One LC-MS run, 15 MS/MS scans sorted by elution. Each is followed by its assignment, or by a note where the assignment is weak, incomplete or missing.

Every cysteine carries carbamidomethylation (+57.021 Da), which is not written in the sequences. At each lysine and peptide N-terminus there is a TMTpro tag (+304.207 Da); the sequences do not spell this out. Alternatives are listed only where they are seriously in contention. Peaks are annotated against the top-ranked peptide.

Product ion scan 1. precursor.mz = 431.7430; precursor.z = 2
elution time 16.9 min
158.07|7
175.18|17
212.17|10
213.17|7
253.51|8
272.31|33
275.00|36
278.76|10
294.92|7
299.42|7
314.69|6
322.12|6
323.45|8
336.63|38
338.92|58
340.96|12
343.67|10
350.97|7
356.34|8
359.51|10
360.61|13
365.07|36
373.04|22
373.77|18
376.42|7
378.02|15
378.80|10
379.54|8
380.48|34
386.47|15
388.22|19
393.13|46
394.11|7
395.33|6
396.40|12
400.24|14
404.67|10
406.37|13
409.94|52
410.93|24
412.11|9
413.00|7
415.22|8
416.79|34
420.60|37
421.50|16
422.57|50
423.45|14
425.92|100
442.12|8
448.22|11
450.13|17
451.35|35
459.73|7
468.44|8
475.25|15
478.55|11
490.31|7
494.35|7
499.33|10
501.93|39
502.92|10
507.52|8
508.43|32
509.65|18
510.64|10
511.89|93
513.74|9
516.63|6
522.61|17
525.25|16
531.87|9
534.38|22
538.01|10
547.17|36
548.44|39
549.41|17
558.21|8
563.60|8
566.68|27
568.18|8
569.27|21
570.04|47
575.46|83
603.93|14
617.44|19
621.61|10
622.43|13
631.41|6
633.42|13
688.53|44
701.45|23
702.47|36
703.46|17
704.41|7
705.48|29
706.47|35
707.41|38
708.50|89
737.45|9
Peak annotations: none made
Peptide: unknown
Neutral mass: 861.471 Da

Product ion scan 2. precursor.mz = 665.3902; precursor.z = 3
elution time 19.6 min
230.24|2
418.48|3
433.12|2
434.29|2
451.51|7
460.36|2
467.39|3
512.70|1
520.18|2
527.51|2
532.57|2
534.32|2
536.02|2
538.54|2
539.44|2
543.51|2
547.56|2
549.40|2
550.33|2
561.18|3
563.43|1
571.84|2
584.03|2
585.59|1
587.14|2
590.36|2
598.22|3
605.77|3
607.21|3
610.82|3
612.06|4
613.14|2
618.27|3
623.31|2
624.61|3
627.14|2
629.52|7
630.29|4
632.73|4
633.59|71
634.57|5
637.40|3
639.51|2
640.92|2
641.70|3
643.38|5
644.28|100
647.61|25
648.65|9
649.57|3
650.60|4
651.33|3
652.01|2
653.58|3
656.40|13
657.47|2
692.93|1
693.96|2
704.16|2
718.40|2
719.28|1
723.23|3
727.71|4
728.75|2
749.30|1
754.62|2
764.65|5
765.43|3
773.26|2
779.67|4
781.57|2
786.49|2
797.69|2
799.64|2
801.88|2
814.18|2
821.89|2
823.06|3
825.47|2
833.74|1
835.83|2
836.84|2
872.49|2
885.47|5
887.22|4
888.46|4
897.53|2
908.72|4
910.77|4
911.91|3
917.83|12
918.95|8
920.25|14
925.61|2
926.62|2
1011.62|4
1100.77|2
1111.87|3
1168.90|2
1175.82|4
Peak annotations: none made
Peptide: none found
Neutral mass: 1993.149 Da

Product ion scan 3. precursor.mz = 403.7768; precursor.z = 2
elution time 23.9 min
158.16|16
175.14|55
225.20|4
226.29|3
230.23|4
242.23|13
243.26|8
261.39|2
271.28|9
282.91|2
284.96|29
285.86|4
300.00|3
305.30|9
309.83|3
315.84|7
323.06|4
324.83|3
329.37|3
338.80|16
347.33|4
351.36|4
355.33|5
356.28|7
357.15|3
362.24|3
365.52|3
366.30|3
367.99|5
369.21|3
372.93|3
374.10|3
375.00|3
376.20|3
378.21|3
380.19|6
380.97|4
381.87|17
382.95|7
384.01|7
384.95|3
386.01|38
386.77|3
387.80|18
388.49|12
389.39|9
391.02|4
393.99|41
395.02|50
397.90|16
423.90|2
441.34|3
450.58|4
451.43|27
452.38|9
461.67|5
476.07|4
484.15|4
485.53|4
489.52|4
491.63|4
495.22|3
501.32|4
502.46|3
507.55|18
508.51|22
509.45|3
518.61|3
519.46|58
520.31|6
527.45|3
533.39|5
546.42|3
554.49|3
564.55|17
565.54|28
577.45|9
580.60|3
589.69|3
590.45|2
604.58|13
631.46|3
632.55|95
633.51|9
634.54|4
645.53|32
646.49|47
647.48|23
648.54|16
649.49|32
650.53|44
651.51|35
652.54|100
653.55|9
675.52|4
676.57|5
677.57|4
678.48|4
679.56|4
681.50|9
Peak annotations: none made
Peptide: no peptide assigned
Neutral mass: 805.539 Da

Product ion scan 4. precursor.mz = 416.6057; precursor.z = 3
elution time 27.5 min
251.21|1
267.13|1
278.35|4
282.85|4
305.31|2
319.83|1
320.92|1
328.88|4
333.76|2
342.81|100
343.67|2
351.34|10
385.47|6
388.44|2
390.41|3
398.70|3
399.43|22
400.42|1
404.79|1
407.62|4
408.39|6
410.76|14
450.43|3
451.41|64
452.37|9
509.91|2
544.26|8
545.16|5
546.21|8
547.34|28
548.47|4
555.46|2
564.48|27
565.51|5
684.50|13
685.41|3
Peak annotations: none made
Peptide: unassigned
Neutral mass: 1246.795 Da

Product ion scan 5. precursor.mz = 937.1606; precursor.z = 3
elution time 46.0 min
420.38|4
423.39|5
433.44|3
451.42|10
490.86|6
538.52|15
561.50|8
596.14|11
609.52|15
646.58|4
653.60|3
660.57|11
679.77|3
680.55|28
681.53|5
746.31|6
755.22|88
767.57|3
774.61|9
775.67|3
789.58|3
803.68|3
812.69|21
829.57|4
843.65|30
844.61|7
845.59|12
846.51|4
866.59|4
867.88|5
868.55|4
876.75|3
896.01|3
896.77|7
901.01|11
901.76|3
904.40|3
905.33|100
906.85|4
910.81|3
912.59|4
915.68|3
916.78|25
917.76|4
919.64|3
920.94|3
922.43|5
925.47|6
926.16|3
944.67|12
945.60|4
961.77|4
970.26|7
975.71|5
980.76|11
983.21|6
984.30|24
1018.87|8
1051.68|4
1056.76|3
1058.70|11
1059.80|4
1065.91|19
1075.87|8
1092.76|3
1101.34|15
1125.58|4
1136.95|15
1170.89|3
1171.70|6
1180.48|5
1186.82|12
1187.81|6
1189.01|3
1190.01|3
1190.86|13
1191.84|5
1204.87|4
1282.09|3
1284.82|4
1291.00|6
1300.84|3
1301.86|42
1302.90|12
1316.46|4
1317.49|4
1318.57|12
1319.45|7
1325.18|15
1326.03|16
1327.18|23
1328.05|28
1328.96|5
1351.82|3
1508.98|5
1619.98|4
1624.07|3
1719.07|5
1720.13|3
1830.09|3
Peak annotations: none made
Peptide: no confident match
Neutral mass: 2808.460 Da

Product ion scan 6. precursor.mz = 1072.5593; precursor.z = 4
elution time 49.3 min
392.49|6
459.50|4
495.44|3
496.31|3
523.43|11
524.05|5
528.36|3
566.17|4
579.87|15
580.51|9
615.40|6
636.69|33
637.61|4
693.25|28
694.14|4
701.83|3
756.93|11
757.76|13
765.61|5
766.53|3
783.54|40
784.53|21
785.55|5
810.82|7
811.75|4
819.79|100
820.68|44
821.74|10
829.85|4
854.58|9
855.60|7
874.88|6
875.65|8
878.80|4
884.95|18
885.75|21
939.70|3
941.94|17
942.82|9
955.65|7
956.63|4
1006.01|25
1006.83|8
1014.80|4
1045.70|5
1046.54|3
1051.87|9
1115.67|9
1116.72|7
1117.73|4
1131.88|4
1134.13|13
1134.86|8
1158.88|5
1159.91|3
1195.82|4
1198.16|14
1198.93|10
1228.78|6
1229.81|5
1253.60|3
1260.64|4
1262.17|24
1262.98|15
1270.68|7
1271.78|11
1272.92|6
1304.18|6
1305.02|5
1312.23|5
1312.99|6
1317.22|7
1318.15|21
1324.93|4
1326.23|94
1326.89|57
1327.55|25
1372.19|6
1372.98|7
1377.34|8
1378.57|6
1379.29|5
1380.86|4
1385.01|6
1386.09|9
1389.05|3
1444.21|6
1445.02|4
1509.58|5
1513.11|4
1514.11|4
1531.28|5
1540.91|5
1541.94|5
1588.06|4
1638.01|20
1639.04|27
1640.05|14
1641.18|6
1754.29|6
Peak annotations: none made
Peptide: unknown
Neutral mass: 4286.208 Da

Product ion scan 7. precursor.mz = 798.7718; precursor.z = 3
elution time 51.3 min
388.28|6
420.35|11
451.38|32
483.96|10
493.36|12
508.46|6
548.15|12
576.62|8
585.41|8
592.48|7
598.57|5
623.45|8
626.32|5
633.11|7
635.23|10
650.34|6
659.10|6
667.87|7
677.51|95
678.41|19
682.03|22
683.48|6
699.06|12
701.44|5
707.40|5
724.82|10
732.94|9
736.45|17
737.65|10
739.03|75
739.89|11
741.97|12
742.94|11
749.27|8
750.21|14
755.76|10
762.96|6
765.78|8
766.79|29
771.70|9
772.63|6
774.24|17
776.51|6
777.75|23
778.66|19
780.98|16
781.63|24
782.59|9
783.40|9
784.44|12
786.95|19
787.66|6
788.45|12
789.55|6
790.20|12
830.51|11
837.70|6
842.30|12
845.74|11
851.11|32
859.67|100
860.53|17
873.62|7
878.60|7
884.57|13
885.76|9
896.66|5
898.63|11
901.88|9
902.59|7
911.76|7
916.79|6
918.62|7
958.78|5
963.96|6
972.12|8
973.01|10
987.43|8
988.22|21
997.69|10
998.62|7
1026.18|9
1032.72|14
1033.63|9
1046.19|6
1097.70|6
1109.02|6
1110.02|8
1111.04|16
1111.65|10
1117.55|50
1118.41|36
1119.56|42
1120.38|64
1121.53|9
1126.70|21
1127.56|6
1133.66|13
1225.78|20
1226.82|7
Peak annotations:
mz,ion
451.38,y1
677.51,y3
918.62,y5
1032.72,y6
635.23,y8²⁺
749.27,y10²⁺
898.63,b6
997.69,b7
1126.70,b8
1225.78,b9
682.03,b10²⁺
739.03,b11²⁺
859.67,b13²⁺
736.45,b4-H2O
678.41,y3 iso1
737.65,b4-H2O iso1
998.62,b7 iso1
1033.63,y6 iso1
1127.56,b8 iso1
1226.82,b9 iso1
Peptide: NSTFGSVEVHNLQPEK (confidence 85%)
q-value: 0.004 | Protein: ADP-ribosyl cyclase/cyclic ADP-ribose hydrolase 1 (CD38, P28907) | Organism: Homo sapiens | Neutral mass: 2393.294 Da

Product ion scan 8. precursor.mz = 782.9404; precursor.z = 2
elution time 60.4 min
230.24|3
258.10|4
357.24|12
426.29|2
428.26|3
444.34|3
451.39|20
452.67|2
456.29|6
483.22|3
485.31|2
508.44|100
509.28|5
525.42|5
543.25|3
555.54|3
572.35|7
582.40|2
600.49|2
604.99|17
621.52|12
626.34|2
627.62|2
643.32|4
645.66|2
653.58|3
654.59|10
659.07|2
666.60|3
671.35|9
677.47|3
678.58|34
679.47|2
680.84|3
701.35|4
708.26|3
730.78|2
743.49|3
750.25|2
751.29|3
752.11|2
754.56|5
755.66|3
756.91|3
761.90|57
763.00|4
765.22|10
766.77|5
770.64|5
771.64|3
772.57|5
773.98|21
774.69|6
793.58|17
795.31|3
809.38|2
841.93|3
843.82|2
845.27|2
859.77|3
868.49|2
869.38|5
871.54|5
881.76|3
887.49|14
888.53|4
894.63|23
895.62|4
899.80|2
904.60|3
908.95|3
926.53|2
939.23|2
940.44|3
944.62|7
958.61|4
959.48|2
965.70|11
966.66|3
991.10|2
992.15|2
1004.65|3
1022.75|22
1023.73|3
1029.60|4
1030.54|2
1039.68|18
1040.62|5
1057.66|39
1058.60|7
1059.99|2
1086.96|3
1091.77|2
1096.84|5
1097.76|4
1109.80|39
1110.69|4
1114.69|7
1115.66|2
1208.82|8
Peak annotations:
mz,ion
451.39,y1
508.44,y2
871.54,b6
958.61,b7
1057.66,b8
1114.69,b9
677.47,y4-NH3
1039.68,b8-H2O or y8-NH3
773.98,prec-H2O²⁺
959.48,b7 iso1
1058.60,b8 iso1
1115.66,b9 iso1
Peptide: M[+15.9949]GSAGFSVGK (confidence 75%)
Neutral mass: 1563.866 Da

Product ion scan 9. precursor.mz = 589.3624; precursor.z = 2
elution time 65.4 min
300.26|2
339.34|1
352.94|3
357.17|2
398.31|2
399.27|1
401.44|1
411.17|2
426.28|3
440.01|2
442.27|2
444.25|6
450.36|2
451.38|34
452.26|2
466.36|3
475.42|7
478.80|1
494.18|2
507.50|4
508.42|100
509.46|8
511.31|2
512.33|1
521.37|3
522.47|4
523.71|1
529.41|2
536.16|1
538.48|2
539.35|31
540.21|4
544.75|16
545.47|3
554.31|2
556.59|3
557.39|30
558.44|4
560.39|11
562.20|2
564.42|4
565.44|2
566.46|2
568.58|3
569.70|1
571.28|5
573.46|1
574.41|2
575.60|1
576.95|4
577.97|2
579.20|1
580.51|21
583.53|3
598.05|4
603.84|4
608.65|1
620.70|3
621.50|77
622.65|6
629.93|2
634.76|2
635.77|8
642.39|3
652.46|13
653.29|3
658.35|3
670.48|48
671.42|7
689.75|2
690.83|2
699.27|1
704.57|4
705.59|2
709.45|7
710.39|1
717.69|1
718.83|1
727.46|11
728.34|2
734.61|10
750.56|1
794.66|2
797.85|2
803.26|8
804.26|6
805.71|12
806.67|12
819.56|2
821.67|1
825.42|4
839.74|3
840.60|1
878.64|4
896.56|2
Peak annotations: none made
Peptide: unidentified
Neutral mass: 1176.710 Da

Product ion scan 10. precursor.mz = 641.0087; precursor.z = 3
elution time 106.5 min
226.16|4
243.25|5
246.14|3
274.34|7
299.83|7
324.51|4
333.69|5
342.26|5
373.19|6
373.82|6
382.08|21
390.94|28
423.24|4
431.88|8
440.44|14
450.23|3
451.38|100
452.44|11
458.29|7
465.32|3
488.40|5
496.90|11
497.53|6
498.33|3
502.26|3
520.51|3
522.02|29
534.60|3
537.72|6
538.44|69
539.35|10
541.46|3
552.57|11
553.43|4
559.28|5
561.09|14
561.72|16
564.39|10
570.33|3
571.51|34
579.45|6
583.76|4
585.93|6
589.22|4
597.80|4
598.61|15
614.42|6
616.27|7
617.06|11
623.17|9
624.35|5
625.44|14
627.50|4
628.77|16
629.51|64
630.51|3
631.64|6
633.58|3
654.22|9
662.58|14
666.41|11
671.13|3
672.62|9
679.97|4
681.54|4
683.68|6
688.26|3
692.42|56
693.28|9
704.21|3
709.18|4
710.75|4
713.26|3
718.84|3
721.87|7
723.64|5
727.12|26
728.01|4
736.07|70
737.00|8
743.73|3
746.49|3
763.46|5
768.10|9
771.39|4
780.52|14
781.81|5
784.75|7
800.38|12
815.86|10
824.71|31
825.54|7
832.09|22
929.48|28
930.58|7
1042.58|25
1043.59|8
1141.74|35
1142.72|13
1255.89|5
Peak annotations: none made
Peptide: no peptide assigned
Neutral mass: 1920.004 Da

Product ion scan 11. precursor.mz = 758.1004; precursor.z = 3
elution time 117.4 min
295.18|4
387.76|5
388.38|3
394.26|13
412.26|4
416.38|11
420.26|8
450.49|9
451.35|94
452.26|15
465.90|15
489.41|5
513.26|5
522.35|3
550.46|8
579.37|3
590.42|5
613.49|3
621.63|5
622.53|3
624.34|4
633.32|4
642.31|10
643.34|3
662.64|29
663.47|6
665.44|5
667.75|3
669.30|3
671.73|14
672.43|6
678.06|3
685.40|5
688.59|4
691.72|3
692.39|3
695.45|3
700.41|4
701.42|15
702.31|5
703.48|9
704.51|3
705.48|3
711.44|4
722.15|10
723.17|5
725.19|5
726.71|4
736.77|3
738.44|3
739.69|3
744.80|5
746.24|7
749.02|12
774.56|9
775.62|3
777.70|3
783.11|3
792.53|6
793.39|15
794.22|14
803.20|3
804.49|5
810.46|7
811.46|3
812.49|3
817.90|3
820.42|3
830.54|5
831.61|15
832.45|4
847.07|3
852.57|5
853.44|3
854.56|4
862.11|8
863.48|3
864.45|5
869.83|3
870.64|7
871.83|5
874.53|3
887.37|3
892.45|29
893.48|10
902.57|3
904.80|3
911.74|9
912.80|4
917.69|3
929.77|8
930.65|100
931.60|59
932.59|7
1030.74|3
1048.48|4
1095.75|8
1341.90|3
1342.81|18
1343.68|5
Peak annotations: none made
Peptide: no confident match
Neutral mass: 2271.279 Da

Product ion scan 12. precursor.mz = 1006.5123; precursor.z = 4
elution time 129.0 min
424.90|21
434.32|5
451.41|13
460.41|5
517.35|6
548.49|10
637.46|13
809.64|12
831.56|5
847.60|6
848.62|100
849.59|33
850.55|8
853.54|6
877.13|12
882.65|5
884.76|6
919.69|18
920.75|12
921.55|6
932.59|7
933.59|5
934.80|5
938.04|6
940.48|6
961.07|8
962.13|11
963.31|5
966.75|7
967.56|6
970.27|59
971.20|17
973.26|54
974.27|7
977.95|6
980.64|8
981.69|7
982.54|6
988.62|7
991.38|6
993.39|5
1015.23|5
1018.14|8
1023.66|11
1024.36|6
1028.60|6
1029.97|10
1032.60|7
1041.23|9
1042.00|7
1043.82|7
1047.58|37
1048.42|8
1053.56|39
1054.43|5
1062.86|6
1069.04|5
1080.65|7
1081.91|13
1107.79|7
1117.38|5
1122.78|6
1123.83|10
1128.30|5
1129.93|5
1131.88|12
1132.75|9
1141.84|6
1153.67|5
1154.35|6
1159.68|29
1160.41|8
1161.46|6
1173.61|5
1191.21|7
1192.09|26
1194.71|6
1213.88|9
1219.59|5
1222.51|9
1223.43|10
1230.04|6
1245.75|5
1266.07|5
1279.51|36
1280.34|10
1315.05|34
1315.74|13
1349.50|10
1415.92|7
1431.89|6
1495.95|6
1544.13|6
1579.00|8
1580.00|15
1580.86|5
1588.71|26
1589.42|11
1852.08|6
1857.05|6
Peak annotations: none made
Peptide: unidentified
Neutral mass: 4022.020 Da

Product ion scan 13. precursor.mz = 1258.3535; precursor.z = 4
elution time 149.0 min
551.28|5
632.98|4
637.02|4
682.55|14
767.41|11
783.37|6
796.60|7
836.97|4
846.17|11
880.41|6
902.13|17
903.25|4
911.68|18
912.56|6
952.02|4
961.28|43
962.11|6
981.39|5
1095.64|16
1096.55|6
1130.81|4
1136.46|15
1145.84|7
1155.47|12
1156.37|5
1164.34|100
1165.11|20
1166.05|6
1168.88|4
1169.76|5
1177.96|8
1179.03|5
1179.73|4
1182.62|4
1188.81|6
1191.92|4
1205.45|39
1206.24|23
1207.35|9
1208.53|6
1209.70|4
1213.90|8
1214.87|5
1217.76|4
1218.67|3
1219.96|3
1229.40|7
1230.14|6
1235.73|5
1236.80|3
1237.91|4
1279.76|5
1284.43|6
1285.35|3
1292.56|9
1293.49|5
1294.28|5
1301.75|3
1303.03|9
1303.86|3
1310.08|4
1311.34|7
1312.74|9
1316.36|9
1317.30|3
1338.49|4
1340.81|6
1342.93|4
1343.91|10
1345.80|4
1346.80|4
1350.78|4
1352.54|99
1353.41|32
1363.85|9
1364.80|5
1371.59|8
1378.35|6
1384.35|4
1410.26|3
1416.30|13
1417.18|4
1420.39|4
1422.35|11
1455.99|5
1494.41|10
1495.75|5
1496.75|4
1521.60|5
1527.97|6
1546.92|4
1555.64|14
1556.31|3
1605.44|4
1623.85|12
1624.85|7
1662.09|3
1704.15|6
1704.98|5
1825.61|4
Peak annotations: none made
Peptide: no peptide assigned
Neutral mass: 5029.385 Da

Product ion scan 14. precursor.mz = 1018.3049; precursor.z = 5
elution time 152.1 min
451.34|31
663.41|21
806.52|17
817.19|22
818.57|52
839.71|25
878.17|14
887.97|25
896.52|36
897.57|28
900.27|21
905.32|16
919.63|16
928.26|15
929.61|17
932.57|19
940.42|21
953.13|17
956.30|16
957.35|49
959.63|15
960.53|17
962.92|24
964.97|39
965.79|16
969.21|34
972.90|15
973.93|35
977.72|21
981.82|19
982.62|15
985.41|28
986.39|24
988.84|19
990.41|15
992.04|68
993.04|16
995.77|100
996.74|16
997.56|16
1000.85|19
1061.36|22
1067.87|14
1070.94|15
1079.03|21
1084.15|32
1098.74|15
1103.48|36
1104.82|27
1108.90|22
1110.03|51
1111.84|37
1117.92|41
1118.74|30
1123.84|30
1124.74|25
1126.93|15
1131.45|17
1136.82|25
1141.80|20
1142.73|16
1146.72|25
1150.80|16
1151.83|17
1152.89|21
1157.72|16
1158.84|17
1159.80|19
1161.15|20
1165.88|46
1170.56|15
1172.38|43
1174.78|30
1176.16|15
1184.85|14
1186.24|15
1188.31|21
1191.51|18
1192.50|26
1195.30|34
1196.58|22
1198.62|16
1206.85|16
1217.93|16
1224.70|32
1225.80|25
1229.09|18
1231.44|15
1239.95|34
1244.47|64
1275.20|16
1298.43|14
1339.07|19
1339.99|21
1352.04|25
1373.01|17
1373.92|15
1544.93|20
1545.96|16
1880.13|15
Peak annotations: none made
Peptide: not identified
Neutral mass: 5086.488 Da

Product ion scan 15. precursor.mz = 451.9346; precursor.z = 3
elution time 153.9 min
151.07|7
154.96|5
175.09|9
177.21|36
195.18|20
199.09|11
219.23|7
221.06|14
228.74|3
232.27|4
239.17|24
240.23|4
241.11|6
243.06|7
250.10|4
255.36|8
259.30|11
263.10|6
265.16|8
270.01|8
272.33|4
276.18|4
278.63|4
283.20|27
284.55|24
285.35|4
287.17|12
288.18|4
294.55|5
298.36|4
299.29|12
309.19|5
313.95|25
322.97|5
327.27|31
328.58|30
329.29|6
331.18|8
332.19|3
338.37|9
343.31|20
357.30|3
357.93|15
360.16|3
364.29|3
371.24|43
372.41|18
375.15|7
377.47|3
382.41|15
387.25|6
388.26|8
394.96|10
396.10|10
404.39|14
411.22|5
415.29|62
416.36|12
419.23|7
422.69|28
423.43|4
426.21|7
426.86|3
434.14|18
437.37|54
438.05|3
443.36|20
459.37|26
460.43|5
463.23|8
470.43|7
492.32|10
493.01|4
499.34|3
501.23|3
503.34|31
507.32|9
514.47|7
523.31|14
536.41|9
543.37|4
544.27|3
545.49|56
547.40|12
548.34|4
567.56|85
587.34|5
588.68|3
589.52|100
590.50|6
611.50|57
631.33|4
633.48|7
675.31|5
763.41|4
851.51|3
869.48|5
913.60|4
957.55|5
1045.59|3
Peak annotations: none made
Peptide: no reliable match
Neutral mass: 1352.782 Da

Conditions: The sample derives from Homo sapiens. Conditions of this sample: strain: Ramos; material: cells. The proteins had been digested by trypsin. How were the ions fragmented? By CID. Low-resolution MS/MS; allow 0.5 m/z on fragment masses.